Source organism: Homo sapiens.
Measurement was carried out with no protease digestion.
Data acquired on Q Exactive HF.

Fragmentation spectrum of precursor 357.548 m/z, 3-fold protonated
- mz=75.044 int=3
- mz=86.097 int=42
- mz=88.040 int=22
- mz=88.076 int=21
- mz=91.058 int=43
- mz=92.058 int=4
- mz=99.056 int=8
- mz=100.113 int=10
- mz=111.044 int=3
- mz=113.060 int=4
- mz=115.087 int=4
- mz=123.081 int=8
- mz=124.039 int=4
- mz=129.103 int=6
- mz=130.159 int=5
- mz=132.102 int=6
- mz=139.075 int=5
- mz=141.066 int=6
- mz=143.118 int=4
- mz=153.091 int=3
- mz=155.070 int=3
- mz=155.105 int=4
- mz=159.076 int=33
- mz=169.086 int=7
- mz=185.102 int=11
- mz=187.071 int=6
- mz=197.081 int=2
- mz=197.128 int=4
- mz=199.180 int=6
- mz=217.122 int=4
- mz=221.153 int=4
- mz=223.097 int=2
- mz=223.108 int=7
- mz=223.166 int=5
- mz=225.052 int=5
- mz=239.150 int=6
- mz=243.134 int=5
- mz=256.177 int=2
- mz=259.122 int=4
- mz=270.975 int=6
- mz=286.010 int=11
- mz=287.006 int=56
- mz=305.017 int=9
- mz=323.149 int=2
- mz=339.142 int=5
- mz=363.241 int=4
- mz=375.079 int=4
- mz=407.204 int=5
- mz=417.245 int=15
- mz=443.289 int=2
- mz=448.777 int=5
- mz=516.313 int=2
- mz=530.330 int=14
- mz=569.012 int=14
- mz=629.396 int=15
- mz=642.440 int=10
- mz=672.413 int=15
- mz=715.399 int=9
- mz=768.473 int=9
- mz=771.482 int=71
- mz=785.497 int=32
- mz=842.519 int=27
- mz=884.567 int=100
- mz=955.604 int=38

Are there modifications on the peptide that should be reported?
No modification to report.

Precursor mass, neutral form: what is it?
From (m/z − 1.00728) × 3 we get 1069.622 Da.

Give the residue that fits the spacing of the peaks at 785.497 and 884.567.
The spacing comes out at 99.070. That corresponds to valine (V), residue mass 99.068.

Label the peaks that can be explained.
132.102 y1
417.245 y3
530.330 y4
629.396 y5
785.497 y6
884.567 y7
955.604 y8
187.071 b2
243.134 y2-H2O
768.473 y6-NH3
88.040 a1
159.076 a2
256.177 int(VR)
86.097 immonium L/I

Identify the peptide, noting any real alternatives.
DAVRVLREI
ID confidence: almost certain

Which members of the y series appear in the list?
y1, y3, y4, y5, y6, y7 and y8.

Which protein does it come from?
Segment polarity protein dishevelled homolog DVL-3 (DVL3, Q92997), residues 314 to 322; number of other genes with the same peptide: 2.

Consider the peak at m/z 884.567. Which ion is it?
The signal at m/z 884.567 is annotated y7: the last 7 residues (VRVLREI), charge 1+.